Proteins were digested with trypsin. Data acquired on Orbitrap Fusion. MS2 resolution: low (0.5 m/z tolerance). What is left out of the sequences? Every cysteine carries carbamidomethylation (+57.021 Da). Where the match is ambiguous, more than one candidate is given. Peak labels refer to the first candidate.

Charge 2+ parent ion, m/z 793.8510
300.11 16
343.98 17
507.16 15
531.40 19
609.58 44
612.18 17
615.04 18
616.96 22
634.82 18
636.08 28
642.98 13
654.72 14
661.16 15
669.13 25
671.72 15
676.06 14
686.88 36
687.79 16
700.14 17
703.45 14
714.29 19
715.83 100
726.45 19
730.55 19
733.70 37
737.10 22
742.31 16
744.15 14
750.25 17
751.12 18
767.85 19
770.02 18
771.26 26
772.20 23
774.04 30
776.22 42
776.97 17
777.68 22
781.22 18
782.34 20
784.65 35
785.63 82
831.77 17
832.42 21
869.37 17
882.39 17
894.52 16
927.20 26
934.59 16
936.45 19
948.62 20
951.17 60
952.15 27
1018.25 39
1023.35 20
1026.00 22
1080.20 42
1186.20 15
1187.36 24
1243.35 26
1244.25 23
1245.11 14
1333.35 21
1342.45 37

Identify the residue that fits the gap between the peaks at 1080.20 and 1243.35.
The interval measures 163.15 and matches tyrosine (Y), residue mass 163.06.

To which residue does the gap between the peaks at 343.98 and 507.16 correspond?
A gap of 163.18 fits tyrosine (Y), residue mass 163.06.

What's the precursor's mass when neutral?
Mass (neutral) 1585.687 Da, computed as (m/z − 1.00728) × 2.

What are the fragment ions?
951.17 is y(7), 1080.20 is y(8) +E, 1243.35 is y(9) +Y, 686.88 is y(10)++ +E, 343.98 is b(3) +DVE, 507.16 is b(4) +Y, 636.08 is b(5) +E, 927.20 is b(7) +YQ, 781.22 is b(6)-H2O, 784.65 is precursor-H2O++, 785.63 is precursor-NH3++, 952.15 is y(7) M+1, 1244.25 is y(9) M+1

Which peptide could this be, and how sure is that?
DVEYEYQEENLR
ID confidence: 99%

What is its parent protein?
glutathione transferase (KP509_20G007100, A0A8T2SFS0), residues 28 to 39.

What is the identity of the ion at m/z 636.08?
You are looking at b(5) at m/z 636.08, which corresponds to the first 5 residues (DVEYE), charge 1+.

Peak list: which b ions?
b3, b4, b5 and b7.